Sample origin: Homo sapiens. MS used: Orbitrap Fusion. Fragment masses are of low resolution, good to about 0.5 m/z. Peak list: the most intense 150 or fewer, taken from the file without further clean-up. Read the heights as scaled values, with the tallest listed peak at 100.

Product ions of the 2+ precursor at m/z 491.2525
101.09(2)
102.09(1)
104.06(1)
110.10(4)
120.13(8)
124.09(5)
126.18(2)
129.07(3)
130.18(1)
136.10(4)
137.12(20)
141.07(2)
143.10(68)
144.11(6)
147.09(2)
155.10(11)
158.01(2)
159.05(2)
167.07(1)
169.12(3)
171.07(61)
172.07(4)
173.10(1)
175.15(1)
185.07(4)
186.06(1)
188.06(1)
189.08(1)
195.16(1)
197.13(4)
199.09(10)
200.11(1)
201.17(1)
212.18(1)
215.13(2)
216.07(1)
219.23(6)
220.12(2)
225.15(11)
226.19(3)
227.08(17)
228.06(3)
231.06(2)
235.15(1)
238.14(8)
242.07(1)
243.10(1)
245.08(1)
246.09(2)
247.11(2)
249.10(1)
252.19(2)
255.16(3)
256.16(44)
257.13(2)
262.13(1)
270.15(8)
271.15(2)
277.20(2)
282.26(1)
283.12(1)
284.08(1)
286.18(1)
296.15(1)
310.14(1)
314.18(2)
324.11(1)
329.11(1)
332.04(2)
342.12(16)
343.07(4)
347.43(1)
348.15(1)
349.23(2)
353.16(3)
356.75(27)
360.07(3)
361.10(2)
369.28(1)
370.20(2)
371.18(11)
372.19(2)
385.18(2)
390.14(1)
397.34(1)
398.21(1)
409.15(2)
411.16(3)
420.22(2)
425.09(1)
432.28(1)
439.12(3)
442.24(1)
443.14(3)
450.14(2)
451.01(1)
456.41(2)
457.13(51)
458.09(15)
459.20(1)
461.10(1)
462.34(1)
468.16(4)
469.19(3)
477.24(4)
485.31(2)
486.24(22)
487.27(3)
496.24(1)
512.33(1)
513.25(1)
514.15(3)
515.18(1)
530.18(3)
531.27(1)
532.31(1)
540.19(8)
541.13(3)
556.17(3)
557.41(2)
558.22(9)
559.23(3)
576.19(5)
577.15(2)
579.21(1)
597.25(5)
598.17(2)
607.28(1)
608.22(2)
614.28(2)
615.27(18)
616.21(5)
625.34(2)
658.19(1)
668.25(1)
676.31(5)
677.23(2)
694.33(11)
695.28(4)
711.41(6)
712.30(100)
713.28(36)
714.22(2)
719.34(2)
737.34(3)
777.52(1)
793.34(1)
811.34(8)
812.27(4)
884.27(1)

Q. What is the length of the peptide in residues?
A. It has 9 residues.

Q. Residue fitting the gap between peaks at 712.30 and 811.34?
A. The match is valine (V): gap 99.04, residue mass 99.07.

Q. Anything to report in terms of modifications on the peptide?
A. Yes: a heavy SILAC label on K9.

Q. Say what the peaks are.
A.
155.10  y1
256.16  y2
371.18  y3
486.24  y4
615.27  y5
712.30  y6
356.75  y6++
811.34  y7
171.07  b2
270.15  b3
137.12  y1-H2O
238.14  y2-H2O
353.16  y3-H2O
597.25  y5-H2O
694.33  y6-H2O
143.10  a2
372.19  y3 isotope
487.27  y4 isotope
598.17  y5-H2O isotope
616.21  y5 isotope
713.28  y6 isotope
812.27  y7 isotope

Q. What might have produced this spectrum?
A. GLVPEDDTK[+8.0142]
Match confidence: firm

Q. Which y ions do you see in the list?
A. y1, y2, y3, y4, y5, y6 and y7.

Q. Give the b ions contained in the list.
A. b2 and b3.

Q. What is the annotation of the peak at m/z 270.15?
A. At m/z 270.15 the ion is b3, which denotes the first 3 residues (GLV), charge 1+.

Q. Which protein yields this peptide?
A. Splicing factor 3A subunit 1 (SF3A1, Q15459), residues 534 to 542.